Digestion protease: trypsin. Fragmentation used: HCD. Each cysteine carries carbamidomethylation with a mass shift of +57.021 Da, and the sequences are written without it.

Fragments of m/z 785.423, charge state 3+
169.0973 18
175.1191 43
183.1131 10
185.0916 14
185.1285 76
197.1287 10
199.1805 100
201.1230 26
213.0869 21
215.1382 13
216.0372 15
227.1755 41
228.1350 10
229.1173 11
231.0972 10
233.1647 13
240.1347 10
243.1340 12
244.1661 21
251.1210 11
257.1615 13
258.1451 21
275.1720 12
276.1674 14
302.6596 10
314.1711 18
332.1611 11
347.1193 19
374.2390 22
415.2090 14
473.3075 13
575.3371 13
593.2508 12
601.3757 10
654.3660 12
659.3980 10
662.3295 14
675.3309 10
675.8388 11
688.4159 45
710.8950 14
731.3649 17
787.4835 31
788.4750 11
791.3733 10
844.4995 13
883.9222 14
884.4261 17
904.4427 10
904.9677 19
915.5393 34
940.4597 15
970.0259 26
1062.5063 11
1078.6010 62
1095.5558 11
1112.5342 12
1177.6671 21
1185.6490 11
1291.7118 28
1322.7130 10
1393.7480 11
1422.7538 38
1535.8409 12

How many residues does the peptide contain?
Number of residues: 21.

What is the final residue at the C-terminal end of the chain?
That is arginine (R).

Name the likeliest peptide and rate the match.
ILSSGDVFIMNVYQVSAINKR 99%

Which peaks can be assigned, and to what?
175.1191: y1; 199.1805: a2; 227.1755: b2; 240.1347: int(VSA-H2O); 257.1615: y4-NH3(2+); 258.1451: int(VSA); 347.1193: int(SSGD); 601.3757: y5; 688.4159: y6; 787.4835: y7; 915.5393: y8; 1078.6010: y9; 1177.6671: y10; 1291.7118: y11; 1422.7538: y12; 1535.8409: y13
Another precursor seems to contribute: ALETPAYTIAHNAGVNASVVVQK [z=3] - 185.1285: b2; 275.1720: y2; 314.1711: b3; 374.2390: y3; 473.3075: y4; 1322.7130: y13; 1393.7480: y14